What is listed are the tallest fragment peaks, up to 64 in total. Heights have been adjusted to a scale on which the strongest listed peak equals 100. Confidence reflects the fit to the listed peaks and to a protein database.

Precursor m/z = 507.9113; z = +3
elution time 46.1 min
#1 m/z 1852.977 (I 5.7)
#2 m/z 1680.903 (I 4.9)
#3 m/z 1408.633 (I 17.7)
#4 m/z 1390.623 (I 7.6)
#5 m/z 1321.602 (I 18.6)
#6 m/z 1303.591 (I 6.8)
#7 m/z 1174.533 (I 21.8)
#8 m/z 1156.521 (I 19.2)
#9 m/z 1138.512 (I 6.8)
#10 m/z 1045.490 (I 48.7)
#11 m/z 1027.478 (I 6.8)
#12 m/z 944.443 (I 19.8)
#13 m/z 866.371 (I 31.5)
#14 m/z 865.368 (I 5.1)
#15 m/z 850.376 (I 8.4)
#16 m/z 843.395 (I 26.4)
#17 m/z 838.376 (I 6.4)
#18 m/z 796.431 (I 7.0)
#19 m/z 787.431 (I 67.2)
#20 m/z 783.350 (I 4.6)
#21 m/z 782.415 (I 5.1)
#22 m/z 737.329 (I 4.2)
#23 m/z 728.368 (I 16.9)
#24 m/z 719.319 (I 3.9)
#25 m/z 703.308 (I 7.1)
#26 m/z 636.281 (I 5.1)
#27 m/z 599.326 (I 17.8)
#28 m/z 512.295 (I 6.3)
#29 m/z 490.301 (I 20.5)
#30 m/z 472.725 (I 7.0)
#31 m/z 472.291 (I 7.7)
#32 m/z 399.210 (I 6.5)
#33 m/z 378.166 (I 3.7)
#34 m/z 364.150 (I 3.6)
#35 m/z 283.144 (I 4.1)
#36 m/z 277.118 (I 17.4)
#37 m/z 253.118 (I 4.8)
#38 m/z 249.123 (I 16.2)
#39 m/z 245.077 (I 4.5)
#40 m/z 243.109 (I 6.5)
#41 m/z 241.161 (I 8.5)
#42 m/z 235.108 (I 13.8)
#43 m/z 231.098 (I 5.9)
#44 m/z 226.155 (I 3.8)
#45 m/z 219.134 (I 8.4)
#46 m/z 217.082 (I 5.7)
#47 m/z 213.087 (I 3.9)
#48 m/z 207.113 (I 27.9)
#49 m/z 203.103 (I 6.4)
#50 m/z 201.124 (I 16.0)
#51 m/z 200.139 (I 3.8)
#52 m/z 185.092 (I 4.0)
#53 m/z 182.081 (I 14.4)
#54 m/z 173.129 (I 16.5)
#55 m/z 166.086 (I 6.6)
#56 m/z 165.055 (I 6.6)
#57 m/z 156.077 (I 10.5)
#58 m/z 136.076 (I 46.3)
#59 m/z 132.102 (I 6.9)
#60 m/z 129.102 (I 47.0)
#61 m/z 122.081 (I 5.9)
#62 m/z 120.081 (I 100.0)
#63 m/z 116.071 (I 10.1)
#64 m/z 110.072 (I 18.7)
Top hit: LSFETTDESLRSH
Estimated probability: 99%
Mods: none
Chemical formula: C64H100N18O25
Calculated mass: 1520.7107 Da
Precursor neutral mass: 1520.712 Da
Marked peaks:
156.077,y1 +H
243.109,y2 +S
399.210,y3 +R
512.295,y4 +L
599.326,y5 +S
728.368,y6 +E
843.395,y7 +D
944.443,y8 +T
472.725,y8^2
1045.490,y9 +T
1174.533,y10 +E
1321.602,y11 +F
1408.633,y12 +S
201.124,b2 +LS
1027.478,y9-H2O
1156.521,y10-H2O
1303.591,y11-H2O
1390.623,y12-H2O
173.129,a2
185.092,internal-TT-H2O
203.103,internal-TT
207.113,internal-SF-CO
213.087,internal-ET-H2O
217.082,internal-TD
231.098,internal-ET
235.108,internal-SF
245.077,internal-DE
249.123,internal-FE-CO
277.118,internal-FE
364.150,internal-SFE
378.166,internal-FET
110.072,imm H
120.081,imm F

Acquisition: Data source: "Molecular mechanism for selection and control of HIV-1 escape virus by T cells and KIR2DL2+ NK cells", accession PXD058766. Species in the dataset: Homo sapiens and Human immunodeficiency virus 1. The sample: strain: CD4.221-C*12:02; material: B lymphoblastoid cells; treatment: HIV-1 NL4-3 PolV472A infection; genotype: virus Pol V472A mutant; time: 3 days post infection; extract: HLA class I peptides (W6/32 immunoprecipitation); fraction: even fraction pool. Digestion enzyme: none used. Note that the instrument was Q Exactive HF.